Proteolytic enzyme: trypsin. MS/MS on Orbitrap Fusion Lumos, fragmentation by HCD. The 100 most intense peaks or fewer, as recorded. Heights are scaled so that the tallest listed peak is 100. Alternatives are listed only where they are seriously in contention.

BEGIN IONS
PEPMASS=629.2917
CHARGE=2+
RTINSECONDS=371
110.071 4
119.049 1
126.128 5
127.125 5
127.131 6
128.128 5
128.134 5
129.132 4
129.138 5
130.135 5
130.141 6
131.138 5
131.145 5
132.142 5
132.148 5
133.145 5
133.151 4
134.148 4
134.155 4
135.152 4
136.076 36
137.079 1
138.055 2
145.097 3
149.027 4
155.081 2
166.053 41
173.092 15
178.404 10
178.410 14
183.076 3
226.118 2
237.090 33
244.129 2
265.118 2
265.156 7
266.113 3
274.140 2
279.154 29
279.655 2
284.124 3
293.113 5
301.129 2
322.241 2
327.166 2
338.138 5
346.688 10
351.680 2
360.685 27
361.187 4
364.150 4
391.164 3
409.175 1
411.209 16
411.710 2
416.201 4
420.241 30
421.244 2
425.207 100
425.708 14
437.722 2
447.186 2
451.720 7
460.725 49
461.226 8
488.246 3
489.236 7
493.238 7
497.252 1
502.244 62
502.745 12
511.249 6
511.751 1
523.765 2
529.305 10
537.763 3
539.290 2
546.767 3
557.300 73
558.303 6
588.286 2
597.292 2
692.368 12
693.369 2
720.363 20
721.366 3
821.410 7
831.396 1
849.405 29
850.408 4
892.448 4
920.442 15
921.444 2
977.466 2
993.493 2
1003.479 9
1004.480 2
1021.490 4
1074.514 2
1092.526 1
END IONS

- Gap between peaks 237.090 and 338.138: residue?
  The interval measures 101.048 and matches threonine (T), residue mass 101.048.

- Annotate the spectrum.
    166.053 y1 +M[+15.9949]
  237.090 y2 +A
  338.138 y3 +T
  409.175 y4 +A
  420.241 b1 +[+304.2071]-D
  557.300 b2 +H
  720.363 b3 +Y
  849.405 b4 +E
  425.207 b4++
  920.442 b5 +A
  460.725 b5++
  1021.490 b6 +T
  511.249 b6++
  1092.526 b7 +A
  546.767 b7++
  173.092 y2-CH4SO
  274.140 y3-CH4SO
  391.164 y4-H2O
  539.290 b2-H2O
  831.396 b4-H2O
  416.201 b4-H2O++
  451.720 b5-H2O++
  1003.479 b6-H2O
  502.244 b6-H2O++
  1074.514 b7-H2O
  537.763 b7-H2O++
  529.305 a2
  692.368 a3
  821.410 a4
  892.448 a5
  993.493 a6
  597.292 p-CH4SO++
  226.118 int. ATA-H2O
  244.129 int. ATA
  265.118 int. YE-CO
  293.113 int. YE
  301.129 int. HY
  364.150 int. YEA
  110.071 imm H
  136.076 imm Y
  126.128 reporter
  127.125 reporter
  127.131 reporter
  128.128 reporter
  128.134 reporter
  129.132 reporter
  129.138 reporter
  130.135 reporter
  130.141 reporter
  131.138 reporter
  131.145 reporter
  132.142 reporter
  132.148 reporter
  133.145 reporter
  133.151 reporter
  134.148 reporter
  134.155 reporter
  135.152 reporter
  137.079 imm Y 13C
  421.244 b1 13C
  425.708 b4++ 13C
  461.226 b5++ 13C
  502.745 b6-H2O++ 13C
  511.751 b6++ 13C
  558.303 b2 13C
  693.369 a3 13C
  721.366 b3 13C
  850.408 b4 13C
  921.444 b5 13C
  1004.480 b6-H2O 13C

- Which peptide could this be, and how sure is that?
  1. [+304.2071]-DHYEATAM[+15.9949] 0.99

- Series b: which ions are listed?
  b1, b2, b3, b4, b5, b6 and b7.